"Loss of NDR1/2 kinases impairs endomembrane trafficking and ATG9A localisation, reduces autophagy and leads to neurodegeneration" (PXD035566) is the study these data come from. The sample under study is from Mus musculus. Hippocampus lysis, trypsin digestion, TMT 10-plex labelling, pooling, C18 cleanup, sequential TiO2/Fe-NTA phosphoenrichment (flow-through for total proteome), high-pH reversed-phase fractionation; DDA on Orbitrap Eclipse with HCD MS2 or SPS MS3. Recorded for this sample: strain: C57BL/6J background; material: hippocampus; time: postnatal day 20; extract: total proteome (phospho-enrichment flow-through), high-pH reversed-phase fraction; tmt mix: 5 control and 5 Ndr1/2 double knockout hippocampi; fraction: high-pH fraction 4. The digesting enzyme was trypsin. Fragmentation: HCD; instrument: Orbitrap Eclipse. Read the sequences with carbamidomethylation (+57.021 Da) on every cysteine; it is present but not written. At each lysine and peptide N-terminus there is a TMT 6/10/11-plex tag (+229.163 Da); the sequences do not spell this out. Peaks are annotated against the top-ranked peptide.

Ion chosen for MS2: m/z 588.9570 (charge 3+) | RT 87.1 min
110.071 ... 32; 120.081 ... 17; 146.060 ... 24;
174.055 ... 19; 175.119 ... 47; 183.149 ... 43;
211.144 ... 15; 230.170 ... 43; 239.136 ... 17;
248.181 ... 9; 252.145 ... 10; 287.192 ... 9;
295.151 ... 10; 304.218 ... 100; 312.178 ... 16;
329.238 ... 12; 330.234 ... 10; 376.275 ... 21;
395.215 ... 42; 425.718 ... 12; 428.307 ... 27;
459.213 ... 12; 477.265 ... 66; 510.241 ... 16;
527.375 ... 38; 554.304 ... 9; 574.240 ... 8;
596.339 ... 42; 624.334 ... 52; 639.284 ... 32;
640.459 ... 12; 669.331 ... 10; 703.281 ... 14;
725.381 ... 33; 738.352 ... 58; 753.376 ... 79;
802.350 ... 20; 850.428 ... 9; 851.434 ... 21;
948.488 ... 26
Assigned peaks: 175.119 -> y1, 312.178 -> y2, 459.213 -> y3, 574.240 -> y4, 703.281 -> y5, 802.350 -> y6, 287.192 -> b1, 477.265 -> b2, 624.334 -> b3, 753.376 -> b4, 850.428 -> b5, 295.151 -> y2-NH3, 395.215 -> y3-CH4SO, 510.241 -> y4-CH4SO, 639.284 -> y5-CH4SO, 738.352 -> y6-CH4SO, 851.434 -> y7-CH4SO, 948.488 -> y8-CH4SO, 596.339 -> a3, 725.381 -> a4, 110.071 -> H immonium, 120.081 -> F immonium, 230.170 -> tag ion
Assignment: GW(+3.99)FEPIVEDM(+15.99)HR
Probability correct: 0.90
Could also be: none close
Mods: oxidation to kynurenine on W2 and oxidation on M10; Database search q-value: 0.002; Observed mass: 1763.849 Da; Order taken from the database: none